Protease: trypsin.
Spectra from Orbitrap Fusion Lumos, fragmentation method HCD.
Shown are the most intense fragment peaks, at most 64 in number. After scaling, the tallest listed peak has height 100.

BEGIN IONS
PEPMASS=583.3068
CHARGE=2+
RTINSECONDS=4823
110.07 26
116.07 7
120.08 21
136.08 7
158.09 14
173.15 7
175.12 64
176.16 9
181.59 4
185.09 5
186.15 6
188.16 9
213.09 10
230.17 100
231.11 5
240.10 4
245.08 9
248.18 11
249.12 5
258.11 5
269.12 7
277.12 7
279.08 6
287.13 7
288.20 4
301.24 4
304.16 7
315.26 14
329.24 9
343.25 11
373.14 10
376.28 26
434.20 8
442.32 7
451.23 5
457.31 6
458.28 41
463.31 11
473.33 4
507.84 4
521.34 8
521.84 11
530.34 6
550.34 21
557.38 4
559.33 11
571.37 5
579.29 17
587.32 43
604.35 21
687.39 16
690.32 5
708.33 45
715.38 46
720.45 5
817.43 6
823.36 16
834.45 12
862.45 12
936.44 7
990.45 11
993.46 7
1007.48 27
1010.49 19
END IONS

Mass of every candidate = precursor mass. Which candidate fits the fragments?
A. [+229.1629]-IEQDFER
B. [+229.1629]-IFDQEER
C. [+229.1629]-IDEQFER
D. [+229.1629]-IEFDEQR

Which one? C, [+229.1629]-IDEQFER. Counting the matched b and y ions gives 7 for A, 5 for B, 11 for C and 3 for D.

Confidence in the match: almost certain, 99%
Peak identities:
230.17 → intact tag
175.12 → y1
715.38 → b4
708.33 → y5
587.32 → b3
458.28 → b2
120.08 → imm F
579.29 → y4
823.36 → y6
687.39 → a4
158.09 → y1-NH3
315.26 → a1
834.45 → a5
862.45 → b5
343.25 → b1
559.33 → a3
373.14 → DEQ internal
245.08 → DE internal
434.20 → y3-NH3
287.13 → y2-NH3
277.12 → FE internal
304.16 → y2
451.23 → y3
258.11 → EQ internal
690.32 → y5-H2O
249.12 → FE-CO internal
240.10 → EQ-H2O internal